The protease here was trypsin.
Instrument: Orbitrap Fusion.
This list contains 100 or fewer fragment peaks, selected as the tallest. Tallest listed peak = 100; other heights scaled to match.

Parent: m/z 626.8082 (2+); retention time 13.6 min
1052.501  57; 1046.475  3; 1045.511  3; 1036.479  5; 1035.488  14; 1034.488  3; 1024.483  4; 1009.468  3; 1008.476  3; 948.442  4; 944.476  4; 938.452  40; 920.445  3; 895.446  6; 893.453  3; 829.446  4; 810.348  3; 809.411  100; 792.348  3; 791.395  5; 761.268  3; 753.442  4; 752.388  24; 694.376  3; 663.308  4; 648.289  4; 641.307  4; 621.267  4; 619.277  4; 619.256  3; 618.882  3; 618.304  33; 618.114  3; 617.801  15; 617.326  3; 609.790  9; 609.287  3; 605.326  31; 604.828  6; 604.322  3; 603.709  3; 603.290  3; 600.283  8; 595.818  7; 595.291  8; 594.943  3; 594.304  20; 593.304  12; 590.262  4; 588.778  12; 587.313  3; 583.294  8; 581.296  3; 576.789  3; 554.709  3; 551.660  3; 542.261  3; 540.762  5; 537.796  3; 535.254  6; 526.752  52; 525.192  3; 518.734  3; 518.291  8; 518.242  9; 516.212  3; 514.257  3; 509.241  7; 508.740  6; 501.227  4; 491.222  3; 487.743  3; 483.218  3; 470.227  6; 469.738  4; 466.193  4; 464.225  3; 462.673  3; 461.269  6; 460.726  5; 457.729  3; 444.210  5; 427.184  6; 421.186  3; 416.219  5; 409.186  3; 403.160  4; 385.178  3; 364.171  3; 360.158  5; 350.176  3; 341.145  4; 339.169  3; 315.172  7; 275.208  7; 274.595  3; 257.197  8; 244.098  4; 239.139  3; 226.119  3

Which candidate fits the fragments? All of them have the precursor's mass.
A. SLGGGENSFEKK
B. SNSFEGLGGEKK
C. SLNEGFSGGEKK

C - SLNEGFSGGEKK.

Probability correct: 0.99
Assigned peaks: 809.411 -> y(8)+ | 1052.501 -> y(10)+ | 526.752 -> y(10)++ | 938.452 -> y(9)+ | 618.304 -> prec-NH3++ | 605.326 -> y(6)+ | 752.388 -> y(7)+ | 617.801 -> prec-H2O++ | 1035.488 -> y(10)-NH3+ | 518.242 -> y(10)-NH3++ | 583.294 -> y(11)++ | 257.197 -> y(2)-H2O+ | 518.291 -> y(5)+ | 275.208 -> y(2)+ | 315.172 -> b(3)+ | 461.269 -> y(4)+ | 427.184 -> b(4)-NH3+ | 444.210 -> b(4)+ | 460.726 -> y(9)-H2O++ | 791.395 -> y(8)-H2O+ | 469.738 -> y(9)++ | 501.227 -> b(5)+ | 648.289 -> b(6)+ | 587.313 -> y(6)-H2O+ | 920.445 -> y(9)-H2O+ | 792.348 -> b(8)+ | 483.218 -> b(5)-H2O+ | 1034.488 -> y(10)-H2O+